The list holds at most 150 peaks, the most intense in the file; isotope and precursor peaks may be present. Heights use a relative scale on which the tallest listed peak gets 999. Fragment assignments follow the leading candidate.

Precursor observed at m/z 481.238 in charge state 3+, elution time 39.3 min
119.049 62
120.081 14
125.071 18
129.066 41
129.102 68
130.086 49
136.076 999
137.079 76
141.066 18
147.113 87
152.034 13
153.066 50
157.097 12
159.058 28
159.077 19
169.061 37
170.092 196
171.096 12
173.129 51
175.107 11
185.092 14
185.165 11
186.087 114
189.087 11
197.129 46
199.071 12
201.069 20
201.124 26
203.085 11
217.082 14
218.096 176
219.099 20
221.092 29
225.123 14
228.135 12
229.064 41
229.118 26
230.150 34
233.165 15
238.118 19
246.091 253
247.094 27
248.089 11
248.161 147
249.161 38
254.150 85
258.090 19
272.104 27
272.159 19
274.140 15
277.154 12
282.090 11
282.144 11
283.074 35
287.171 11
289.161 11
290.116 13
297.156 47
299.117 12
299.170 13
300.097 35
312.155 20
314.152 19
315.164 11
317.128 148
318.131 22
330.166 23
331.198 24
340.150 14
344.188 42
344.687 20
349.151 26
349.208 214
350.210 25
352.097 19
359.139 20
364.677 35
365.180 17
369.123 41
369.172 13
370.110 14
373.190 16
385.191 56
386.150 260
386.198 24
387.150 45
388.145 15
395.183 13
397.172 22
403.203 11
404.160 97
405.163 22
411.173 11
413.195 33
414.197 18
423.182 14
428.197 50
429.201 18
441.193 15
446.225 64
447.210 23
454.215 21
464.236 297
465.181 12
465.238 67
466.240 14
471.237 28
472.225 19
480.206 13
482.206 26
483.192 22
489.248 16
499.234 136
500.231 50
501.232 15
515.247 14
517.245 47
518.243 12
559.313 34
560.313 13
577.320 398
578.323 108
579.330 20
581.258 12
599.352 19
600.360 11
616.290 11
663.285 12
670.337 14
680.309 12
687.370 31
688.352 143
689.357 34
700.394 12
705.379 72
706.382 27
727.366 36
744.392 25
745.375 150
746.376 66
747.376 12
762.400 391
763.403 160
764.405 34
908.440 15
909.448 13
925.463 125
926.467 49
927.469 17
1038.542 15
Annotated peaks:
147.11	y1
248.16	y2
349.21	y3
175.11	y3^2
464.24	y4
577.32	y5
289.16	y5^2
705.38	y6
762.40	y7
925.46	y8
1038.54	y9
246.09	b2
317.13	b3
404.16	b4
517.25	b5
680.31	b6
129.10	y1-18
130.09	y1-17
230.15	y2-18
331.20	y3-18
446.23	y4-18
447.21	y4-17
559.31	y5-18
687.37	y6-18
688.35	y6-17
344.19	y6-18^2
744.39	y7-18
745.38	y7-17
373.19	y7-17^2
908.44	y8-17
229.06	b2-17
299.12	b3-18
386.15	b4-18
499.23	b5-18
663.29	b6-17
218.10	a2
489.25	a5
141.07	int AS-18
159.08	int AS
173.13	int SL-28
186.09	int GQ
189.09	int DT-28
199.07	int DT-18
201.12	int SL
203.09	int MA
217.08	int DT
221.09	int YG
229.12	int LD
249.16	int LY-28
254.15	int ASL-18
272.10	int MAS-18
272.16	int ASL
277.15	int LY
290.12	int MAS
299.17	int GQL
312.16	int LDT-18
318.13	int DTT
330.17	int LDT
349.15	int YGQ
403.20	int MASL
414.20	int GQLD
136.08	Imm-Y
137.08	Imm-Y+i
219.10	a2+i
247.09	b2+i
344.69	y6-18^2+i
350.21	y3+i
387.15	b4-18+i
405.16	b4+i
465.24	y4+i
466.24	y4+2i
560.31	y5-18+i
578.32	y5+i
579.33	y5+2i
689.36	y6-17+i
706.38	y6+i
746.38	y7-17+i
747.38	y7-17+2i
763.40	y7+i
764.41	y7+2i
909.45	y8-17+i
926.47	y8+i
927.47	y8+2i
ID: NMASLYGQLDTTK
ID confidence: confident
Share of listed intensity explained: 79%
Bonds covered: 11 of 12
Source protein: Netrin-G1 (NTNG1, Q9Y2I2)
Taxon: Homo sapiens
Precursor neutral mass: 1440.692 Da

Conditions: The material is from Homo sapiens. Digestion: trypsin. The peptide ions were fragmented by HCD.